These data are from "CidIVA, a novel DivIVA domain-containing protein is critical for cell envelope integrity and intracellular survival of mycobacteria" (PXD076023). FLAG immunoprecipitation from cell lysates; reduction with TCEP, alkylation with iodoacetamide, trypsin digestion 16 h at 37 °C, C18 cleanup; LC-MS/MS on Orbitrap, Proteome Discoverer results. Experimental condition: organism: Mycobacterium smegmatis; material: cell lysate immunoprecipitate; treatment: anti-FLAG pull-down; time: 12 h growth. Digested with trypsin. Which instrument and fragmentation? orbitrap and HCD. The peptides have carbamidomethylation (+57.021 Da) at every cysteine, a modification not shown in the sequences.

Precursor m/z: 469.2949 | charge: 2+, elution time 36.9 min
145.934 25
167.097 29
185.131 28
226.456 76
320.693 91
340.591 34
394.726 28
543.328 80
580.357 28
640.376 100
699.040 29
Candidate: IALPPALSR 90%
Elemental formula: C43H76N12O11
Matched intensity: 54%
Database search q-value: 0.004
Peak labels: 185.131 = b2, 320.693 = y6^2+, 543.328 = y5, 640.376 = y6